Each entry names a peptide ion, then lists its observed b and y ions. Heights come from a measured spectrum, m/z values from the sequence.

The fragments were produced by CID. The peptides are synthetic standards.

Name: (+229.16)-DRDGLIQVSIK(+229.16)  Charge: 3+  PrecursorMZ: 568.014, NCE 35
peak 338.234 / 30 = y(4)++
peak 376.276 / 20 = y(1)
peak 393.719 / 40 = b(5)++
peak 450.261 / 20 = b(6)++
peak 458.805 / 40 = y(6)++
peak 501.298 / 160 = b(2)
peak 515.347 / 1000 = y(7)++
peak 576.392 / 490 = y(3)
peak 616.325 / 20 = b(3)
peak 663.883 / 60 = b(10)++
peak 673.347 / 30 = b(4)
peak 675.460 / 280 = y(4)
peak 679.422 / 50 = y(10)++
peak 786.431 / 100 = b(5)
peak 803.519 / 100 = y(5)
peak 899.515 / 70 = b(6)
peak 916.603 / 10 = y(6)
peak 1027.573 / 50 = b(7)
peak 1086.708 / 40 = y(8)
peak 1126.642 / 10 = b(8)

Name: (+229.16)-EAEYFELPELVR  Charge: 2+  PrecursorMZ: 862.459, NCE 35
peak 274.187 / 10 = y(2)
peak 359.213 / 300 = b(1)
peak 387.271 / 210 = y(3)
peak 430.250 / 190 = b(2)
peak 516.314 / 20 = y(4)
peak 559.292 / 600 = b(3)
peak 613.367 / 400 = y(5)
peak 722.356 / 400 = b(4)
peak 726.451 / 860 = y(6)
peak 855.493 / 90 = y(7)
peak 869.424 / 210 = b(5)
peak 998.467 / 1000 = b(6)
peak 1002.562 / 300 = y(8)
peak 1111.551 / 830 = b(7)
peak 1165.625 / 500 = y(9)
peak 1208.604 / 10 = b(8)
peak 1294.668 / 180 = y(10)
peak 1337.646 / 200 = b(9)
peak 1365.705 / 340 = y(11)
peak 1450.730 / 60 = b(10)
peak 1549.799 / 140 = b(11)

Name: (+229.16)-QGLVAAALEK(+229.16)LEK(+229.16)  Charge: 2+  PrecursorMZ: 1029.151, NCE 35
peak 358.229 / 140 = b(1)
peak 376.276 / 990 = y(1)
peak 415.250 / 300 = b(2)
peak 505.318 / 180 = y(2)
peak 528.334 / 360 = b(3)
peak 609.397 / 60 = y(6)++
peak 618.402 / 200 = y(3)
peak 627.403 / 740 = b(4)
peak 644.916 / 80 = y(7)++
peak 680.434 / 20 = y(8)++
peak 698.440 / 370 = b(5)
peak 715.953 / 60 = y(9)++
peak 720.453 / 170 = b(10)++
peak 765.487 / 50 = y(10)++
peak 769.477 / 670 = b(6)
peak 822.029 / 60 = y(11)++
peak 840.514 / 390 = b(7)
peak 841.516 / 700 = b(12)++
peak 850.540 / 190 = y(12)++
peak 953.598 / 350 = b(8)
peak 975.660 / 1000 = y(4)
peak 1082.641 / 230 = b(9)
peak 1104.703 / 190 = y(5)
peak 1217.787 / 210 = y(6)
peak 1288.824 / 340 = y(7)
peak 1359.861 / 400 = y(8)
peak 1430.898 / 660 = y(9)
peak 1439.899 / 310 = b(10)
peak 1529.967 / 400 = y(10)
peak 1552.983 / 240 = b(11)
peak 1643.051 / 40 = y(11)
peak 1682.025 / 360 = b(12)
peak 1700.072 / 190 = y(12)

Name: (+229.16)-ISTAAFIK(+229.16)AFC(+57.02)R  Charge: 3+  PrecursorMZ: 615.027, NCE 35
peak 175.119 / 20 = y(1)
peak 335.150 / 40 = y(2)
peak 343.254 / 150 = b(1)
peak 430.286 / 70 = b(2)
peak 455.760 / 50 = y(5)++
peak 482.218 / 60 = y(3)
peak 512.302 / 90 = y(6)++
peak 531.334 / 60 = b(3)
peak 553.255 / 140 = y(4)
peak 585.836 / 140 = y(7)++
peak 602.371 / 140 = b(4)
peak 621.355 / 50 = y(8)++
peak 645.913 / 650 = b(8)++
peak 656.873 / 120 = y(9)++
peak 673.408 / 300 = b(5)
peak 681.431 / 460 = b(9)++
peak 707.397 / 160 = y(10)++
peak 750.913 / 1000 = y(11)++
peak 754.966 / 210 = b(10)++
peak 820.477 / 290 = b(6)
peak 834.981 / 520 = b(11)++
peak 910.513 / 90 = y(5)
peak 933.561 / 70 = b(7)
peak 1023.597 / 50 = y(6)
peak 1170.666 / 40 = y(7)
peak 1241.703 / 30 = y(8)
peak 1312.740 / 20 = y(9)

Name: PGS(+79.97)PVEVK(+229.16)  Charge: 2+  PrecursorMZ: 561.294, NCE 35
peak 322.080 / 210 = b(3)
peak 352.231 / 10 = y(4)++
peak 376.276 / 380 = y(1)
peak 400.758 / 90 = y(5)++
peak 419.133 / 10 = b(4)
peak 475.344 / 360 = y(2)
peak 484.257 / 30 = y(6)++
peak 512.768 / 1000 = y(7)++
peak 518.201 / 120 = b(5)
peak 604.387 / 350 = y(3)
peak 647.244 / 100 = b(6)
peak 703.455 / 40 = y(4)
peak 746.312 / 60 = b(7)
peak 800.508 / 370 = y(5)
peak 967.506 / 10 = y(6)